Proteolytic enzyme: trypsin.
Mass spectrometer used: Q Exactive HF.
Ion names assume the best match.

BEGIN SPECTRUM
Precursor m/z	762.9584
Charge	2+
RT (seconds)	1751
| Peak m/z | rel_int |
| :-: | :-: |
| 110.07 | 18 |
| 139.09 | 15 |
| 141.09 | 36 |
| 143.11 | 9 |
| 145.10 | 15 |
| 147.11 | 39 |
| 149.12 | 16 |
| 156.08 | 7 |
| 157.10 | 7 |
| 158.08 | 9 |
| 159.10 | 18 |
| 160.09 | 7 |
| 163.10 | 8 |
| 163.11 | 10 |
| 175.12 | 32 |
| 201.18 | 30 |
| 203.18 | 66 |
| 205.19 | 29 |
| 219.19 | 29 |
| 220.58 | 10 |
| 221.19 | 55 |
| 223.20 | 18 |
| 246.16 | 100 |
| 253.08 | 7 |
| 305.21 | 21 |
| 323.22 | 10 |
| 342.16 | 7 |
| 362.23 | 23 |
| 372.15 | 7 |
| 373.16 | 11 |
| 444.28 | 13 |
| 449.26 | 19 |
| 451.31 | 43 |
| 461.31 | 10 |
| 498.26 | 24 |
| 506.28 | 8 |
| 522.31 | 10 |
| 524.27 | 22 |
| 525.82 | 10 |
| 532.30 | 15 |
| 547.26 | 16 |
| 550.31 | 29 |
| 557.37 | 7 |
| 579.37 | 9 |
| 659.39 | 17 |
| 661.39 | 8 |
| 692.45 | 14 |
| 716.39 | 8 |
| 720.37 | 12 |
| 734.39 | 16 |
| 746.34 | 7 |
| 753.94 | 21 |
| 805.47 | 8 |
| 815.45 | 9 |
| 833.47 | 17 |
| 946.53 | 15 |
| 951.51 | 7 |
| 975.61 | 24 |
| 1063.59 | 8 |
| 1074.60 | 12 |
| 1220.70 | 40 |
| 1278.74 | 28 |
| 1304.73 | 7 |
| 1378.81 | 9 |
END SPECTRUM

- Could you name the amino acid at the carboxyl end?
  K, lysine.

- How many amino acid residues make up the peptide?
  Peptide length = 9 residues.

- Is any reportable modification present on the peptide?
  Yes, this peptide has an iTRAQ 8-plex tag on the N-terminus and an iTRAQ 8-plex tag on K9.

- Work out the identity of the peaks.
  305.21 is tag ion | 362.23 is b1 | 449.26 is b2 | 451.31 is y1 | 522.31 is a3 | 532.30 is b3-H2O | 550.31 is b3 | 579.37 is y2 | 692.45 is y3 | 716.39 is b5-H2O | 734.39 is b5 | 753.94 is p-H2O++ | 815.45 is b6-H2O | 833.47 is b6 | 946.53 is b7 | 975.61 is y6 | 1074.60 is b8

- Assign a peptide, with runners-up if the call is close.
  1. [+304.2054]-GSTPSVLQK[+304.2054], firm, 99%

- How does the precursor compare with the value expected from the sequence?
  Taking 762.9639 as the calculated m/z, the error equals -7.2 ppm.

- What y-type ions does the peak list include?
  y1, y2, y3 and y6.

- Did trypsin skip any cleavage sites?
  It has none.

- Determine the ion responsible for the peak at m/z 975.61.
  m/z 975.61 = y6; the last 6 residues (PSVLQK), charge 1+.